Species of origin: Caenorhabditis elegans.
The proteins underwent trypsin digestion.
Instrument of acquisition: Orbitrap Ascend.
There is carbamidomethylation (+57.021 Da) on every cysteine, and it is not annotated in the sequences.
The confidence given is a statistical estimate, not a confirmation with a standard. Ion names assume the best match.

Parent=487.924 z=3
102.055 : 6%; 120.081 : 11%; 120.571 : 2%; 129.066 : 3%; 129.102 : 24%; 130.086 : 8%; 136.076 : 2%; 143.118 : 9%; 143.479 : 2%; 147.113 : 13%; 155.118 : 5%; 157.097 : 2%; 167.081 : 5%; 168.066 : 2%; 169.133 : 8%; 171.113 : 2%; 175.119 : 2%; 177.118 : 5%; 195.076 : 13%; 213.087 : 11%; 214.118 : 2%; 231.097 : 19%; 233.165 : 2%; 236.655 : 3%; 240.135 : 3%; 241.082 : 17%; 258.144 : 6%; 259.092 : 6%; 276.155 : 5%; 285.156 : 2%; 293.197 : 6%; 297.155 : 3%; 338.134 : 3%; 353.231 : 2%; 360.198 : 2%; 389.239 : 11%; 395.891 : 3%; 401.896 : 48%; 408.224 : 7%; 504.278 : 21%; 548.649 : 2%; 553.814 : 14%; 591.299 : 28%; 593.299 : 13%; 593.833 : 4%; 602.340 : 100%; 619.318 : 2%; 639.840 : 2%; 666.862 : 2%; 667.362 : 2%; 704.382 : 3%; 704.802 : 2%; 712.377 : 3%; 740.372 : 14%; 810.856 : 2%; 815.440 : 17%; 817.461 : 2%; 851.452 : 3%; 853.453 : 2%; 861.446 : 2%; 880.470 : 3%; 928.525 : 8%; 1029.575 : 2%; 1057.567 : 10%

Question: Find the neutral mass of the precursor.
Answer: That works out to 1460.750 Da: (m/z − 1.00728) × 3.

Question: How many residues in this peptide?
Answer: It contains 12 residues.

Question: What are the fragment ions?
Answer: 147.113 -> y1 +K, 276.155 -> y2 +E, 389.239 -> y3 +L, 591.299 -> y5 +SD, 704.382 -> y6 +L, 851.452 -> y7 +F, 504.278 -> y8(2+) +R, 553.814 -> y9(2+) +V, 602.340 -> y10(2+) +P, 401.896 -> y10(3+), 666.862 -> y11(2+) +E, 259.092 -> b2 +EE, 129.102 -> y1-H2O, 130.086 -> y1-NH3, 258.144 -> y2-H2O, 241.082 -> b2-H2O, 338.134 -> b3-H2O, 593.299 -> b5-H2O, 297.155 -> b5-H2O(2+), 740.372 -> b6-H2O, 853.453 -> b7-H2O, 102.055 -> a1, 231.097 -> a2, 353.231 -> PVR internal, 120.081 -> immonium F, 667.362 -> y11(2+) isotope

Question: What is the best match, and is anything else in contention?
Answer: EEPVRFLSDLEK - 0.99